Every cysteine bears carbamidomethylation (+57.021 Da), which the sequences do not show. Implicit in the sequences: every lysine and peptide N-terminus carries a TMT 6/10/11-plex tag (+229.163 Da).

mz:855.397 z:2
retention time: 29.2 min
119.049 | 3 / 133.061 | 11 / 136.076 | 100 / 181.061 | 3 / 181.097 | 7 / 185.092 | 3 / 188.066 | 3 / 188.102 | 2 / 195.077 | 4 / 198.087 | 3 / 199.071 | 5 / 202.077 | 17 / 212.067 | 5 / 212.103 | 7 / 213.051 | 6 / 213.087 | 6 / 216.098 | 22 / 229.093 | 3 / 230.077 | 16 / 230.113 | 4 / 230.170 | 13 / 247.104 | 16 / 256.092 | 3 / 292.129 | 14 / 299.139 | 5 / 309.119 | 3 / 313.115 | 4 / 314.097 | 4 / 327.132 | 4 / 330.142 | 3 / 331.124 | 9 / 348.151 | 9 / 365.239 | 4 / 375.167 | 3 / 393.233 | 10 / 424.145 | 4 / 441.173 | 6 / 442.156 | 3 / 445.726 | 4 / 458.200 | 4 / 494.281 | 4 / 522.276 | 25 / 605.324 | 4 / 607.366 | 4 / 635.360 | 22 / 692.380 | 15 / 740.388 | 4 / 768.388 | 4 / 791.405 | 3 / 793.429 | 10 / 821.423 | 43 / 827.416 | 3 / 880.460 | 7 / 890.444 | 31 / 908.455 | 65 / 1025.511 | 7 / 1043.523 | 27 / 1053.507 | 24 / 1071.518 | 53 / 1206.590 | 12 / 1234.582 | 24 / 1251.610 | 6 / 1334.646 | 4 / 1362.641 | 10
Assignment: YELGESYYQTNN 0.99
Molecular formula: C73[13C]4H109N16[15N]O27
Calculated mass: 1708.7783 Da
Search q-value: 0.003
Peptide ends: one end was not made by the enzyme
Fragment ions:
- y1, 133.061
- y2, 247.104
- y3, 348.151
- b1, 393.233
- b2, 522.276
- b3, 635.360
- b4, 692.380
- b5, 821.423
- b6, 908.455
- b7, 1071.518
- b8, 1234.582
- b9, 1362.641
- y2-H2O, 229.093
- y2-NH3, 230.077
- y3-H2O, 330.142
- y3-NH3, 331.124
- y4-H2O, 458.200
- b6-H2O, 890.444
- b7-H2O, 1053.507
- a1, 365.239
- a2, 494.281
- a3, 607.366
- a5, 793.429
- a6, 880.460
- a7, 1043.523
- a8, 1206.590
- a9, 1334.646
- internal TN-CO, 188.102
- internal TN-H2O, 198.087
- internal QT-H2O, 212.103
- internal TN, 216.098
- internal QT, 230.113
- internal YQ, 292.129
- internal YY-CO, 299.139
- internal YY, 327.132
- immonium Y, 136.076
- cleaved tag, 230.170

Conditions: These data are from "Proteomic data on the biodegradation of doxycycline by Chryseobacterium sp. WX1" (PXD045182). Taxonomy: Chryseobacterium sp. P567. Digestion was done with trypsin. Acquisition: HCD on Orbitrap Exploris 480.